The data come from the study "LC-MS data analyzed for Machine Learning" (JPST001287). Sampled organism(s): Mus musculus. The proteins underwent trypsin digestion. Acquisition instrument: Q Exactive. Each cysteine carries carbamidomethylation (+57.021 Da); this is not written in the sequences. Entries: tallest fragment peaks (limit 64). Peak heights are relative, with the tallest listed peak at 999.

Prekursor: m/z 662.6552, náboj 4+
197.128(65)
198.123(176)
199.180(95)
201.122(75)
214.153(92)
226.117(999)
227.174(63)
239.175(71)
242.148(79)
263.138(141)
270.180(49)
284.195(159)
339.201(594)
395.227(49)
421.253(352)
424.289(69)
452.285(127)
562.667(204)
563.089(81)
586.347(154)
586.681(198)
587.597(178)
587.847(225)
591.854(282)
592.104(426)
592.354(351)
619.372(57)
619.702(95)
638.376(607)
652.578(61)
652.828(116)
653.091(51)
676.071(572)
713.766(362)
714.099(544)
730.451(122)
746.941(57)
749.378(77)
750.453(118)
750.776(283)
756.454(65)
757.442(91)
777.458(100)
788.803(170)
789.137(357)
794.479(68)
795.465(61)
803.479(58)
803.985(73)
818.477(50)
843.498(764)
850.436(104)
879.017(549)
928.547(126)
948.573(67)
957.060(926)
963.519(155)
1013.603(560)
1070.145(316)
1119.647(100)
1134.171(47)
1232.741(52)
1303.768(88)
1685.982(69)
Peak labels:
421.253 y3 +FVR
850.436 y7
963.519 y8 +L
1119.647 y9 +K[+28.0313]
1232.741 y10 +I
1303.768 y11 +A
730.451 y12²⁺ +K[+28.0313]
1685.982 y14 +PE
843.498 y14²⁺
562.667 y14³⁺
879.017 y15²⁺ +A
586.347 y15³⁺
928.547 y16²⁺ +V
619.372 y16³⁺
957.060 y17²⁺ +G
638.376 y17³⁺
1013.603 y18²⁺ +L
676.071 y18³⁺
1070.145 y19²⁺ +L
713.766 y19³⁺
1134.171 y20²⁺ +Q
756.454 y20³⁺
788.803 y21³⁺ +P
591.854 y21⁴⁺
284.195 b3 +GLL
198.123 int PQ-CO
199.180 int LL-CO
201.122 int TV
214.153 int QL-CO
226.117 int PQ
227.174 int LL
242.148 int QL
270.180 int LGV
339.201 int LPQ
452.285 int LLPQ
586.681 y15³⁺ M+1
592.104 y21⁴⁺ M+1
592.354 y21⁴⁺ M+2
619.702 y16³⁺ M+1
714.099 y19³⁺ M+1
789.137 y21³⁺ M+1
Proposed peptides:
1. GLLPQLLGVAPEK[+28.0313]AIK[+28.0313]LTVNDFVR: high
Mods: dimethylation on K13 and dimethylation on K16
Calculated monoisotopic mass: 2646.5836 Da
Error: +3.0 ppm
Measured neutral mass: 2646.592 Da
Order not shown by the fragments: G1-L3, P11-E12, T18-D21, F22-R24